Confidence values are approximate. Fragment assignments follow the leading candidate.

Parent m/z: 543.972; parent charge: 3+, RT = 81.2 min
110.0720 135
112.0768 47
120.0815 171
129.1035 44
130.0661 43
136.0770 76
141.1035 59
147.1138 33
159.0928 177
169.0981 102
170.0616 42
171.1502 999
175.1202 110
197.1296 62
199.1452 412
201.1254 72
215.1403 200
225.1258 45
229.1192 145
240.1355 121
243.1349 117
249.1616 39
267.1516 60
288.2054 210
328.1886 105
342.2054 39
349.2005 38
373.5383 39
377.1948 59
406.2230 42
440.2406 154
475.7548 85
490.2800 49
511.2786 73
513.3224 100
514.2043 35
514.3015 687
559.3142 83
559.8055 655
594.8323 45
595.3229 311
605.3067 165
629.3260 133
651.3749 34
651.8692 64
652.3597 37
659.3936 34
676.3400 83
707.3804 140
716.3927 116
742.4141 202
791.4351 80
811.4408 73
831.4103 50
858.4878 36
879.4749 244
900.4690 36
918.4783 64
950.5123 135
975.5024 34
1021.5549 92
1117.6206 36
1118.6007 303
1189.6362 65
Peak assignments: {"y1 +R": 175.12, "y2 +L": 288.21, "y4 +PQ[Deamidated]": 514.30, "y5 +D": 629.33, "y6 +L": 742.41, "y7 +H": 879.47, "y7++": 440.24, "y8 +A": 950.51, "y8++": 475.75, "y9 +A": 1021.55, "y9++": 511.28, "y10 +P": 1118.60, "y10++": 559.81, "y11 +A": 1189.64, "y11++": 595.32, "y12++ +I": 651.87, "y13++ +E": 716.39, "b2 +VV": 199.15, "b3 +E": 328.19, "y13-H2O++": 707.38, "a2": 171.15, "AP-CO internal": 141.10, "AP internal": 169.10, "VE-CO internal": 201.13, "EI-CO internal": 215.14, "EI-H2O internal": 225.13, "VE internal": 229.12, "APA internal": 240.14, "EI internal": 243.13, "VEI internal": 342.21, "PAAH internal": 377.19, "PAAHL internal": 490.28, "PAAHLD internal": 605.31, "H immonium": 110.07}
Sequence: VVEIAPAAHLDPQ[Deamidated]LR
Confidence in the match: very high, 98%
Lower-ranked matches: none
Modified residues: deamidation on Q13; Formula: C73H120N20O22; Monoisotopic mass: 1628.8886 Da; Matched intensity: 79%; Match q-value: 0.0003; Protein: Pyruvate carboxylase, mitochondrial (PC, P11498); Position in protein: 274-288; Organism: Homo sapiens; Order not fixed by the main ion series: P12-Q13

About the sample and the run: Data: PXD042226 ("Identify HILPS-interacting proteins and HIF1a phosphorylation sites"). Organism: Homo sapiens. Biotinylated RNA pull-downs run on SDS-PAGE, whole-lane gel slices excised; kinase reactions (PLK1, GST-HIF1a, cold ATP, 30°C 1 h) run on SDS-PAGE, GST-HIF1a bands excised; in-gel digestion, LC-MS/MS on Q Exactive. Recorded for this sample: material: RNA pull-down eluate; treatment: bait: biotinylated sense HILPS RNA. Protease: trypsin. MS2 spectra: HCD, acquired on Q Exactive.